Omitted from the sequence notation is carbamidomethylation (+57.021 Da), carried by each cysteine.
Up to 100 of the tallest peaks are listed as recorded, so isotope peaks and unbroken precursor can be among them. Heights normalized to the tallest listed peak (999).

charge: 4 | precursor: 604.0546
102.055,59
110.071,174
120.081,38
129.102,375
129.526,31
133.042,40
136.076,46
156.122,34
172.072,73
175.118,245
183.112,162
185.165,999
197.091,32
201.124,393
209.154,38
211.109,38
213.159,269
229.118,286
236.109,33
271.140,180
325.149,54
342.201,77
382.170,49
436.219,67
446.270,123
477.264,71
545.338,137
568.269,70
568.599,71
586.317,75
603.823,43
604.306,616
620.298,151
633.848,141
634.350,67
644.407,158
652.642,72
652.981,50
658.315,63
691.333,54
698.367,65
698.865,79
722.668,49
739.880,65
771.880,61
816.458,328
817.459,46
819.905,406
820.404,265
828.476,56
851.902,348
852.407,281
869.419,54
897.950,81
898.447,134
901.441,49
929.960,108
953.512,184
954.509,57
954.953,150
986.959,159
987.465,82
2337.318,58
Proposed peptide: IVEVNGVCM(ox)EGKQHGDVVSAIR
Certainty: 0.99
Could also be: n/a
Mods: oxidation on M9
Monoisotopic mass: 2412.1890 Da
Precursor mass error: +0.1 ppm
Matched intensity: 71%
Bond coverage: 15 of 21
Organism: Homo sapiens
Fragment ions: {"102.055": "imm E", "110.071": "imm H", "133.042": "imm C(cam)", "172.072": "internal-NG", "175.118": "y1", "185.165": "a2", "201.124": "internal-VE-CO", "211.109": "internal-VE-H2O", "213.159": "b2", "229.118": "internal-VE", "271.140": "internal-VNG", "342.201": "b3", "446.270": "y4", "477.264": "y9(2+)", "545.338": "y5", "568.269": "y15(3+)", "568.599": "y15(3+) isotope", "620.298": "y17(3+)", "633.848": "y12(2+)", "634.350": "y12(2+) isotope", "644.407": "y6", "658.315": "y18(3+)", "691.333": "y19(3+)", "698.367": "y13(2+)", "698.865": "y13(2+) isotope", "771.880": "y14(2+)", "816.458": "y8", "817.459": "y8 isotope", "819.905": "y15-CH4SO(2+)", "820.404": "y15-CH4SO(2+) isotope", "851.902": "y15(2+)", "852.407": "y15(2+) isotope", "901.441": "y16(2+)", "953.512": "y9", "954.509": "y9 isotope", "986.959": "y18(2+)", "987.465": "y18(2+) isotope"}

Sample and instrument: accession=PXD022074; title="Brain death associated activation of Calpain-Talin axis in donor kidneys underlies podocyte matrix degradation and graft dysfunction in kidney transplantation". The biological material was derived from Homo sapiens. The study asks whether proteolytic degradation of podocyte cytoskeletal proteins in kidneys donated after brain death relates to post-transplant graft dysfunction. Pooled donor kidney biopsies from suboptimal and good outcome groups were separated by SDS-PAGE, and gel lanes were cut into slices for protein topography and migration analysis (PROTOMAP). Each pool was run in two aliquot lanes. The digestion used trypsin. The mass spectrometer was Q Exactive HF.